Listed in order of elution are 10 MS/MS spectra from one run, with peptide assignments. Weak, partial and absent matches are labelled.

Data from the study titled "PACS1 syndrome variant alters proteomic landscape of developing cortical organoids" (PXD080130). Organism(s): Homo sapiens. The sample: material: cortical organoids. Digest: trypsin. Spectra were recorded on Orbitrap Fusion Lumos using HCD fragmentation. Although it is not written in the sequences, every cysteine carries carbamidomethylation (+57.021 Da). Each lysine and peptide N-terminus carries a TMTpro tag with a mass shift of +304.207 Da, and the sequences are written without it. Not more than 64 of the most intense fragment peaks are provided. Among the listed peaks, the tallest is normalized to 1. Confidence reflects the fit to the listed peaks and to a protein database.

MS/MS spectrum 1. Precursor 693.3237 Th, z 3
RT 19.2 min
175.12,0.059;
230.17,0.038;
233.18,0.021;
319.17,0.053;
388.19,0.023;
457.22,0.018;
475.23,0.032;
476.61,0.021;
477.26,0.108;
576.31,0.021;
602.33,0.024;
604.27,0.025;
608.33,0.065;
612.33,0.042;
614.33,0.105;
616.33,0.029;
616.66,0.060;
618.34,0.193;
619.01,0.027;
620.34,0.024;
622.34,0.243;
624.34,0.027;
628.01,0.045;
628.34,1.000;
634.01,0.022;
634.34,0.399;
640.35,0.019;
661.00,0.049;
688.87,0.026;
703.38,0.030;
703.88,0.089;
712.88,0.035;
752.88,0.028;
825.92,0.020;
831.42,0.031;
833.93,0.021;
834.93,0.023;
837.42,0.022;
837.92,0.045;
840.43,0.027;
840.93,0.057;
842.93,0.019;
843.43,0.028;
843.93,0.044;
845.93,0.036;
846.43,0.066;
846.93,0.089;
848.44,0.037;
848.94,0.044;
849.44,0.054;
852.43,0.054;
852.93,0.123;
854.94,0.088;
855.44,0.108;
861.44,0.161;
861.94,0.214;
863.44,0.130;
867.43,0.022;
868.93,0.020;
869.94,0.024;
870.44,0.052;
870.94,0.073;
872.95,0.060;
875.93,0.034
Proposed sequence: GDS[Phospho]KGSRESS[Phospho]GSR (prob. 35%) or GDSKGS[Phospho]RESS[Phospho]GSR (prob. 30%) or GDS[Phospho]KGSRESSGS[Phospho]R (prob. 5%) or GDS[Phospho]KGSRES[Phospho]SGSR (prob. 5%)
The site of the modification is ambiguous.
Identified fragments for the leading candidate:
ion	m/z
y1+	175.12
y3+	319.17
y4-H3PO4+	388.19
y5-H3PO4+	475.23
b2+	477.26
y6-H3PO4+	604.27
b7++	688.87
b10-H3PO4++	831.42

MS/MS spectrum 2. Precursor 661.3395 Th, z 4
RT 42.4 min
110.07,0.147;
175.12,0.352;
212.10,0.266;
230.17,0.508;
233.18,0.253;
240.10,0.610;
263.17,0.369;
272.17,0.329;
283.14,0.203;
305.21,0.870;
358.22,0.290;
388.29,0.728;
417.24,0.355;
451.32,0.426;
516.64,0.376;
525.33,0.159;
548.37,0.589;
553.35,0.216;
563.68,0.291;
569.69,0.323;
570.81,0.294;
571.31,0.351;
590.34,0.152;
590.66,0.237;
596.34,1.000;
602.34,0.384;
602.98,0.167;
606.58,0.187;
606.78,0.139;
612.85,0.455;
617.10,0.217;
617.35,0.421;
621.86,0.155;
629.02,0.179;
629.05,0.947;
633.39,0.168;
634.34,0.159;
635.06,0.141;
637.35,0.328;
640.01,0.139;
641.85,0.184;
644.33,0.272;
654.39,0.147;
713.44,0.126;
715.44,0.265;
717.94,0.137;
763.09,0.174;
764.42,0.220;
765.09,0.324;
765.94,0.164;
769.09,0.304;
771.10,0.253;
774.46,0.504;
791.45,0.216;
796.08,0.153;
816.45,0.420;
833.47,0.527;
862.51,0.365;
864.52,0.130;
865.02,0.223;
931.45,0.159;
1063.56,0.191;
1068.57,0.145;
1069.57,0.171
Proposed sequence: HSDSIARS[Phospho]PCKS[Phospho]PK (prob. 70%) or HSDS[Phospho]IARSPCKS[Phospho]PK (prob. 15%)
The site of the modification is ambiguous.
Identified fragments for the leading candidate:
ion	m/z
Imm-H	110.07
whole tag	305.21
y1+	451.32
y2+	548.37
b8-H3PO4++	570.81
b8-H3PO4++ M+1	571.31
b3+	644.33

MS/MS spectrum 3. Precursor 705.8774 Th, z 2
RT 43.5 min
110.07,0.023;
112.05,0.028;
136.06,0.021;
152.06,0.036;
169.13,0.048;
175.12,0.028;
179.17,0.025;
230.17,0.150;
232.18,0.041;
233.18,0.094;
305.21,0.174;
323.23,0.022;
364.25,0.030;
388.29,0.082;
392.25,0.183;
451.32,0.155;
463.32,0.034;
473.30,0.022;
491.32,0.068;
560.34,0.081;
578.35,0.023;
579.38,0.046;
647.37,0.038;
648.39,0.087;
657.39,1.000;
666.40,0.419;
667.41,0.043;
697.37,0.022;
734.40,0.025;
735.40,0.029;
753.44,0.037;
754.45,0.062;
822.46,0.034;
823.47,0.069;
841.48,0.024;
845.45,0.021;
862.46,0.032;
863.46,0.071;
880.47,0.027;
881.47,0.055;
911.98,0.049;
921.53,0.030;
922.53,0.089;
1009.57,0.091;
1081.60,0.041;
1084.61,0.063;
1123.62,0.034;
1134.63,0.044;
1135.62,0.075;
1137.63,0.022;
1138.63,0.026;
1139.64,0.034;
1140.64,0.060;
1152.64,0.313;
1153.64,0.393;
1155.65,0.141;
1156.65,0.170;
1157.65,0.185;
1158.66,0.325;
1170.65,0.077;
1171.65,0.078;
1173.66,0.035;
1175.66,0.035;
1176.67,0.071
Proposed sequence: SVS[Phospho]SSQK (prob. 55%) or SVSS[Phospho]SQK (prob. 20%) or SVSSS[Phospho]QK (prob. 10%)
The site of the modification is ambiguous.
Identified fragments for the leading candidate:
ion	m/z
whole tag	305.21
a1+	364.25
b1+	392.25
y1+	451.32
a2+	463.32
b2-H2O+	473.30
b2+	491.32
b3-H3PO4+	560.34
y2+	579.38
b4-H3PO4+	647.37
b5-H3PO4+	734.40
y4+	753.44
y5-H3PO4+	822.46
b6-H3PO4+	862.46
y6-H3PO4+	921.53

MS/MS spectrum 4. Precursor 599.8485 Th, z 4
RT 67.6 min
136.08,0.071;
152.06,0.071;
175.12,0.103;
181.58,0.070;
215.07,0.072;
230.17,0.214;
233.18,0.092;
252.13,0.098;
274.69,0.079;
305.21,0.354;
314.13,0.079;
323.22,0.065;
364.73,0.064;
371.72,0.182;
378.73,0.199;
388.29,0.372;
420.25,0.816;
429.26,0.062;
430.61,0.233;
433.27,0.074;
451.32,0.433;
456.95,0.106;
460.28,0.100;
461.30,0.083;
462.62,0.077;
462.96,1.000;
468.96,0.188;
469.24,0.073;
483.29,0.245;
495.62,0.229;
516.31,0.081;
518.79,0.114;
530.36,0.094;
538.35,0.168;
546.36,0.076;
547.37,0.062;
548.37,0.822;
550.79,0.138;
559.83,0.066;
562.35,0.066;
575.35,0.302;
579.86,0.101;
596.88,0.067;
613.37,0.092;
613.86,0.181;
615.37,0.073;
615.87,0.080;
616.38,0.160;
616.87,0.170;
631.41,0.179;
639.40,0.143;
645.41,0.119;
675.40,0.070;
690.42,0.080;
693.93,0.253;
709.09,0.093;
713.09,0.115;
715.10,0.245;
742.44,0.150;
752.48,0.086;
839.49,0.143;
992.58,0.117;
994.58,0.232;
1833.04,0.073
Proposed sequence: QIEKRDS[Phospho]VLTSK (prob. 90%)
Identified fragments:
ion	m/z
whole tag	305.21
b1+	433.27
y1+	451.32
b6+++	460.28
y2+	538.35
b2+	546.36
p-H3PO4++++	575.35
y3+	639.40
b3+	675.40
y4+	752.48

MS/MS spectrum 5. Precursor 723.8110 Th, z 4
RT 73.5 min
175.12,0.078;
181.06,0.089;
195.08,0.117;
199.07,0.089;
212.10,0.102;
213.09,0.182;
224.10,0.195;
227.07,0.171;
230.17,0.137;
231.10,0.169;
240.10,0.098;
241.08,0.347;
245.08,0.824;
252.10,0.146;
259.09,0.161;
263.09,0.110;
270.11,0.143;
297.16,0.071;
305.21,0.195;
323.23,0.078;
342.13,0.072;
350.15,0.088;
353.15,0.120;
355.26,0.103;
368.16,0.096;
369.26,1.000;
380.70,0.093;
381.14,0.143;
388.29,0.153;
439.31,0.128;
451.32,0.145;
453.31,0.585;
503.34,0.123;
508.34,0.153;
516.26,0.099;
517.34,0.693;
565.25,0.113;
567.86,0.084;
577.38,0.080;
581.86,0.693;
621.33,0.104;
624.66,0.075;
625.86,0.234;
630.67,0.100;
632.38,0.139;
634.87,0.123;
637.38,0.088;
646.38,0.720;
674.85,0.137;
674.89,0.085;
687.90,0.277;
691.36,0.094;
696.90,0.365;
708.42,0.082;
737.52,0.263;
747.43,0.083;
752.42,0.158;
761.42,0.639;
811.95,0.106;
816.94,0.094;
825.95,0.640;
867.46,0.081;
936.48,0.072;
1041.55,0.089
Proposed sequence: KPAQEETEET[Phospho]SSQES[Phospho]AEED (prob. 25%) or KPAQEET[Phospho]EETSSQES[Phospho]AEED (prob. 15%) or KPAQEETEETSS[Phospho]QES[Phospho]AEED (prob. 15%) or KPAQEETEETS[Phospho]SQES[Phospho]AEED (prob. 10%)
The site of the modification is ambiguous.
Identified fragments for the leading candidate:
ion	m/z
internal ET-H2O	213.09
internal ET	231.10
internal EE-H2O	241.08
y2-H2O+	245.08
internal EE	259.09
y2+	263.09
internal PAQ	297.16
whole tag	305.21
b1++	369.26
b3++	453.31
b4++	517.34
b5++	581.86
b6++	646.38
b7-H2O++	687.90
b7++	696.90
b1+	737.52
b8-H2O++	752.42
b8++	761.42
b9-H2O++	816.94
b9++	825.95
b10-H3PO4++	867.46

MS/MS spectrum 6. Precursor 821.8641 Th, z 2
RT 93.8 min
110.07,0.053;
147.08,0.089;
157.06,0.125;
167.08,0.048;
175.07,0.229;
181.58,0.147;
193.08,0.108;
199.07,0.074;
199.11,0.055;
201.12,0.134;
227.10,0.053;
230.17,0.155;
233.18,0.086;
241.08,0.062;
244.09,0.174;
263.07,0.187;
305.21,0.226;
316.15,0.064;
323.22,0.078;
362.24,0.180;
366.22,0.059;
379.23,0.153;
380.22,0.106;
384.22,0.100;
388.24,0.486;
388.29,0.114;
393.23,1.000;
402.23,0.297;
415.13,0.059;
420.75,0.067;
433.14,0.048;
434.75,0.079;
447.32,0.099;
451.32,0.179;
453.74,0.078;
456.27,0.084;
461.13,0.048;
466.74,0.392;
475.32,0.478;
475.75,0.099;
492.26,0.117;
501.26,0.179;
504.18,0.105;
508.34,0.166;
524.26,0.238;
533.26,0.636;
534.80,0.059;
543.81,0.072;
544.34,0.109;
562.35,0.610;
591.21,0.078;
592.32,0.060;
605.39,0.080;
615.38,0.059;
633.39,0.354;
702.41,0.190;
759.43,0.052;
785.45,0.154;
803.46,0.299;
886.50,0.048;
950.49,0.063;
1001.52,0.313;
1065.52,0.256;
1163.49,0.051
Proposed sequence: GLSAS[Phospho]TM[Oxidation]DLSSSS (prob. 80%) or GLSAST[Phospho]M[Oxidation]DLSSSS (prob. 15%)
The site of the modification is ambiguous.
Identified fragments for the leading candidate:
ion	m/z
y2-H2O+	175.07
y2+	193.08
whole tag	305.21
internal DLS	316.15
b1+	362.24
a2+	447.32
b2+	475.32
b3-H2O+	544.34
b3+	562.35
a4+	605.39
b4-H2O+	615.38
b4+	633.39
b5-H3PO4+	702.41
b6-H3PO4+	803.46
b7-H3PO4+	950.49
b8-H3PO4+	1065.52
b8+	1163.49

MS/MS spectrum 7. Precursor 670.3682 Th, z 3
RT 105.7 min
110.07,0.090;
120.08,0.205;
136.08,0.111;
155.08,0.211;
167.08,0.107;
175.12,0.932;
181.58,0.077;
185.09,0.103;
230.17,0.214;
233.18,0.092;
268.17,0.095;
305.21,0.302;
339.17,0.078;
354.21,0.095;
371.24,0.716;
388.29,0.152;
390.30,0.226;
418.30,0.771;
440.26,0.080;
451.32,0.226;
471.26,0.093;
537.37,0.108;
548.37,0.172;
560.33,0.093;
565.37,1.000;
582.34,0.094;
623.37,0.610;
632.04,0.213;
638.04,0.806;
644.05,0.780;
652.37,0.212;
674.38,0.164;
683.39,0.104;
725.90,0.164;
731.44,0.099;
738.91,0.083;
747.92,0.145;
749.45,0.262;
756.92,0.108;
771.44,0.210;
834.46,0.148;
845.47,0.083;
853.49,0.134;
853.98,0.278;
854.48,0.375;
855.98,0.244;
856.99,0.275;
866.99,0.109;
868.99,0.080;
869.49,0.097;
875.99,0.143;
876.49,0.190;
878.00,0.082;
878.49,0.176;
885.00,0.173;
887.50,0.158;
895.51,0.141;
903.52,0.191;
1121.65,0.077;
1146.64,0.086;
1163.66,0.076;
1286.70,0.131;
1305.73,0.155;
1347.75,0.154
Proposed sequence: LFPSPGLPTRTS[Phospho]PVR (prob. 95%)
Identified fragments:
ion	m/z
Imm-F	120.08
y1+	175.12
internal PGL	268.17
whole tag	305.21
internal PSPG	339.17
y3-NH3+	354.21
y3+	371.24
a1+	390.30
b1+	418.30
y4-H3PO4+	440.26
a2+	537.37
b2+	565.37
b4-H2O+	731.44
b4+	749.45
y8-H3PO4+	895.51
b6+	903.52

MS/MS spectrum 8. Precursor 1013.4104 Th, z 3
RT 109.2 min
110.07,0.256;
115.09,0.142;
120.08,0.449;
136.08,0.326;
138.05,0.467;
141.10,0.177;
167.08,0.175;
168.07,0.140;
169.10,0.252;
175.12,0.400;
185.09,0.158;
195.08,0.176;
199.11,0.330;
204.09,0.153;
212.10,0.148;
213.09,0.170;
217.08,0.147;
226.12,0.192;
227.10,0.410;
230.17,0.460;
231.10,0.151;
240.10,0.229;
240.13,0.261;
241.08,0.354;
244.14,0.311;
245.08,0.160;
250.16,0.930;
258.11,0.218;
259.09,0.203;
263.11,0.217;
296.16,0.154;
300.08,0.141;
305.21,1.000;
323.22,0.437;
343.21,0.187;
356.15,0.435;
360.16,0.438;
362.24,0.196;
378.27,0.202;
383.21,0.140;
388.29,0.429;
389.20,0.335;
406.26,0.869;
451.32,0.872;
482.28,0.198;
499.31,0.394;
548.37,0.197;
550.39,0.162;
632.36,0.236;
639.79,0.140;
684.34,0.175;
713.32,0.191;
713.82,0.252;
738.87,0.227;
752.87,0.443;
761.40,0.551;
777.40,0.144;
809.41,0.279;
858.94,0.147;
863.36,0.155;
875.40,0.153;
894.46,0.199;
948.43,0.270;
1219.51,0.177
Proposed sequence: TPEELEDDS[Phospho]DFEQEDYDVRS[Phospho]R (prob. 90%)
Identified fragments:
ion	m/z
Imm-F	120.08
Imm-Y	136.08
y1+	175.12
y2-H3PO4+	244.14
y4-H3PO4++	250.16
whole tag	305.21
internal PEE	356.15
a1+	378.27
y6-H3PO4++	389.20
b1+	406.26
y4-H3PO4+	499.31
b3+	632.36
y10-H3PO4++	639.79
y11-H3PO4++	713.32
y11-H3PO4++ M+1	713.82
b4+	761.40
y6-H3PO4+	777.40

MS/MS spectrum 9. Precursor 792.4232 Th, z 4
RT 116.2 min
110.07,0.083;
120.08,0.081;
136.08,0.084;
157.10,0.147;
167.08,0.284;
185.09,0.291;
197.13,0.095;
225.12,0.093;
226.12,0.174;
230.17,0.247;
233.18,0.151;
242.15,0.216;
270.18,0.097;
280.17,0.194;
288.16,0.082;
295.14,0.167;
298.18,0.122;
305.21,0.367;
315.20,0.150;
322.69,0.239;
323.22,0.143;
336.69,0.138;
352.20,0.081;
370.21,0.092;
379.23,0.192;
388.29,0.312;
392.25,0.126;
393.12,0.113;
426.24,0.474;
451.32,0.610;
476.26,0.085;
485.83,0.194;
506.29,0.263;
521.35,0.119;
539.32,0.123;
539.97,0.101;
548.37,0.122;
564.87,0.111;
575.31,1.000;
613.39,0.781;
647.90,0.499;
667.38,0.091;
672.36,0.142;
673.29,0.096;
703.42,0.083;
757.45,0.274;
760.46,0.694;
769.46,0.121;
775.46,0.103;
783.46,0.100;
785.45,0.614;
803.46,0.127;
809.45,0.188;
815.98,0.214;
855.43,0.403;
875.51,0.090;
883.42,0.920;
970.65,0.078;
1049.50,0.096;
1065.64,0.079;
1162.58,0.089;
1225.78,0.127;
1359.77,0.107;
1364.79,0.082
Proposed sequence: SNS[Phospho]PLPSIQLQPQS[Phospho]PSASKK (prob. 98%)
Identified fragments:
ion	m/z
internal PS-CO	157.10
internal PS-H2O	167.08
internal PS	185.09
internal QP	226.12
internal IQ	242.15
internal LPS-H2O	280.17
internal LPS	298.18
whole tag	305.21
internal QLQ	370.21
b1+	392.25
internal PQS[Phospho]	393.12
internal PSIQ	426.24
y1+	451.32
y3++	485.83
b2+	506.29
y4++	521.35
internal PSIQL	539.32
y9+++	539.97
y5++	564.87
b3-H3PO4+	575.31
y6++	613.39
y7-H3PO4++	647.90
internal PSIQLQ	667.38
b4-H3PO4+	672.36
b3+	673.29
y9-H3PO4++	760.46
internal PSASK	775.46
b5-H3PO4+	785.45
y9++	809.45
a5+	855.43
b5+	883.42
y3+	970.65
b7-H2O+	1049.50
b8-H2O+	1162.58
y6+	1225.78

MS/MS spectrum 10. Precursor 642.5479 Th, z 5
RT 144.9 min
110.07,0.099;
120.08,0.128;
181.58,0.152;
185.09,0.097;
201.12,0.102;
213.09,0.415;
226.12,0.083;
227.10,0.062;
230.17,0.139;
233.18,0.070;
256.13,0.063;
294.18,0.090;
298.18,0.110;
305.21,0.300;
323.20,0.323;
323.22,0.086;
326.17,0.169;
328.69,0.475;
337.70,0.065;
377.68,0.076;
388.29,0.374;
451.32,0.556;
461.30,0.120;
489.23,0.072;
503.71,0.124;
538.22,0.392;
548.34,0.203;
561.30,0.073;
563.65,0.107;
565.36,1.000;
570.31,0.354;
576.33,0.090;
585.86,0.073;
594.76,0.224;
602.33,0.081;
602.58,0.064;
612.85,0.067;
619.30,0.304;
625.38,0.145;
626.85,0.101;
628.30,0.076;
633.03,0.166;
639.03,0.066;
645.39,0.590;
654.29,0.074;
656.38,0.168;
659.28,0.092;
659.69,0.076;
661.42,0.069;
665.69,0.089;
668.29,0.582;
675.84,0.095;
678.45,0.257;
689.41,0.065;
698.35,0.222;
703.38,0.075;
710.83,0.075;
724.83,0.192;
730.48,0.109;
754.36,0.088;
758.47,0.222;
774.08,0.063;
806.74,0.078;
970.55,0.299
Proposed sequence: RGS[Phospho]S[Phospho]PGSLEIPKDLPDILNK (prob. 98%)
Identified fragments:
ion	m/z
internal PD-CO	185.09
internal SL	201.12
internal PD	213.09
b3-H3PO4++	294.18
whole tag	305.21
internal DLP	326.17
b4-H3PO4++	377.68
y1+	451.32
b6++	503.71
b7-H2O++	538.22
y2-NH3+	548.34
y2+	565.36
b8-H2O++	594.76
b9-H3PO4++	619.30
internal PKD	645.39
b9-H2O++	659.28
y3-NH3+	661.42
b9++	668.29
b10-H3PO4++	675.84
y3+	678.45
b13+++	698.35
b10++	724.83
b4-H3PO4+	754.36
internal IPKD	758.47
b16+++	806.74
internal PKDLPD	970.55